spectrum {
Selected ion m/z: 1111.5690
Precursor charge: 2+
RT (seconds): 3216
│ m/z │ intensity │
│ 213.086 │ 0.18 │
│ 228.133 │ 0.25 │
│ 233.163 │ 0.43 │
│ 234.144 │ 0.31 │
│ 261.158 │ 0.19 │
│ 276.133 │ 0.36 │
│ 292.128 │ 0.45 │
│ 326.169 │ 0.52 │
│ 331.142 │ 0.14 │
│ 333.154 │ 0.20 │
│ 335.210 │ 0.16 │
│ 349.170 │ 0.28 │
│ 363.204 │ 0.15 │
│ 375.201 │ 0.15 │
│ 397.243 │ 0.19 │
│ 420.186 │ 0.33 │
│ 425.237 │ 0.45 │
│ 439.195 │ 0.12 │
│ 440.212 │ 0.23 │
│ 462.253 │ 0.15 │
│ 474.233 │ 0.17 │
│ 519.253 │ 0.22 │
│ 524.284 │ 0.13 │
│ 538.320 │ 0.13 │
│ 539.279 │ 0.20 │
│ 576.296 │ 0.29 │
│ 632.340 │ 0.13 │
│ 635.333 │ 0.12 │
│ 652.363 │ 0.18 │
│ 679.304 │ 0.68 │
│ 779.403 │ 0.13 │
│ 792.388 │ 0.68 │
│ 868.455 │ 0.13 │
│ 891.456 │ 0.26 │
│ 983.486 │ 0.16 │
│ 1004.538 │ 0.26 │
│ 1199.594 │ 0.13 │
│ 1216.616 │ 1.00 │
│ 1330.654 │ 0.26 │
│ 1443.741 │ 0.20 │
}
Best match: FISGFQVLNPDLVICNLDSK
Posterior probability: 0.99
Lower-ranked matches: none
Chemical formula: C101H160N24O30S; Monoisotopic mass: 2221.1453 Da; Mass error: -9.8 ppm; Cleavages seen: 12 of 19; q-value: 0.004; Measured neutral mass: 2221.123 Da; Order taken from the database: F1-I2, S3-V7, P10-D11, S19-K20
What each peak is: internal PD 213.086, internal QV 228.133, a2 233.163, y2 234.144, b2 261.158, internal FQ 276.133, internal SGF 292.128, internal PDL 326.169, internal ICN 331.142, internal GFQ 333.154, y3 349.170, internal FQV 375.201, internal SGFQ 420.186, internal PDLV 425.237, internal LNPD 440.212, y4 462.253, internal PDLVI 538.320, y5 576.296, y6 679.304, b7 779.403, y7 792.388, y8 891.456, y9 1004.538, y11-NH3 1199.594, y11 1216.616, y12 1330.654, y13 1443.741

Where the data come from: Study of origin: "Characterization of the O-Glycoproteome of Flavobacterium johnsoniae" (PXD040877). This one is from Flavobacterium johnsoniae UW101. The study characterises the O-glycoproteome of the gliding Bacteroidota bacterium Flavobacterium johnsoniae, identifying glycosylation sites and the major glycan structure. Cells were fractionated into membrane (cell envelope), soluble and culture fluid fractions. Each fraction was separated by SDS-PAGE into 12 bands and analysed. Sample details: strain: UW101; material: soluble fraction; extract: SDS-PAGE gel bands, trypsin digest. Cleavage enzyme: trypsin. Acquisition was done on Orbitrap Fusion Lumos.